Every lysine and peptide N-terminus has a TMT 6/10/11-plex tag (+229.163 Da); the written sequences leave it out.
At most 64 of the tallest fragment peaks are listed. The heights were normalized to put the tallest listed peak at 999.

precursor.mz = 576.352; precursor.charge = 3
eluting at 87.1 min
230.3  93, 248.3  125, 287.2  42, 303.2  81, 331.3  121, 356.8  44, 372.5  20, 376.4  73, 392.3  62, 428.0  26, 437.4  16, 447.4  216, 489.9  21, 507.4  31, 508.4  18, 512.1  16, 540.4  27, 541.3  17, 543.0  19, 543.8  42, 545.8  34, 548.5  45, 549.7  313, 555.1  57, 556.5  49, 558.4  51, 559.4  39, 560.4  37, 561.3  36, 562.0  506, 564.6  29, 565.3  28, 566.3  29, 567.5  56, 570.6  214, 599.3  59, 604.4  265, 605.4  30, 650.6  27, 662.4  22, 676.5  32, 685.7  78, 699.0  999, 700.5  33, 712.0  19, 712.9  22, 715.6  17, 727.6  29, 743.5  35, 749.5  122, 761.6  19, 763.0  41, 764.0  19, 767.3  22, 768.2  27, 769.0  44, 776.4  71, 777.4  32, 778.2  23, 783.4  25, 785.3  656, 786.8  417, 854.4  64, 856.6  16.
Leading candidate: TPGNIAAIRPMK
Estimated probability: 0.99
PTMs: only the fixed ones
Matched intensity: 34%
Cleavages seen: 8 of 11
Neutral mass: 1726.034 Da
Order not shown by the fragments: G3-N4, I5-A6, I8-R9
Explained peaks:
a1 or y3++: 303.2
b1: 331.3
y1: 376.4
y2: 507.4
parent-H2O+++: 570.6
b4: 599.3
y3: 604.4
y3 iso1: 605.4
y10++: 650.6
b11++: 676.5
y11++: 699.0
b6: 783.4
b7: 854.4

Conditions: Protease for the digest: trypsin. The instrument was Orbitrap Fusion Lumos, and the fragmentation method was CID. Fragment tolerance: 0.5 m/z.